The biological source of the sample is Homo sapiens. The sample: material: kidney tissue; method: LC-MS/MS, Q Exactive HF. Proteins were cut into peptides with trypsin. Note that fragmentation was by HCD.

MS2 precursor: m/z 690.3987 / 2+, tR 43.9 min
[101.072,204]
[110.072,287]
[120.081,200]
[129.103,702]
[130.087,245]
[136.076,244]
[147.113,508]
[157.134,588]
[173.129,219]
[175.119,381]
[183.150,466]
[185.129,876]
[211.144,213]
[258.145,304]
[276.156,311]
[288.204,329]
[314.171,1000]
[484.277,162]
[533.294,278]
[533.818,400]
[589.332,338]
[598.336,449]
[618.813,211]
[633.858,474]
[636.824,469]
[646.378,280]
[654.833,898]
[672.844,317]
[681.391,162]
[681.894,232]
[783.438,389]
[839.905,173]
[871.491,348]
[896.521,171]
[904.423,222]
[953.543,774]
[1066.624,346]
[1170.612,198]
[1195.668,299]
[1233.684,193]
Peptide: LAELGLHLKEEK (confident, 99%)
Modified residues: none | Formula: C62H106N16O19 | Share of listed intensity explained: 66% | Precursor neutral mass: 1378.783 Da | Stretches of unproven order: K9-E10
Ions assigned:
314.171	b3
185.129	b2
953.543	y8
129.103	y1-H2O
157.134	a2
147.113	y1
633.858	y11++
598.336	y10++
533.818	y9++
783.438	y6
1066.624	y9
589.332	y10-H2O++
276.156	y2
258.145	y2-H2O
1195.668	y10
110.072	imm H
646.378	y5
533.294	y4
130.087	y1-NH3
681.894	parent-H2O++ 13C
1233.684	b11
896.521	y7
484.277	b5
681.391	parent-H2O++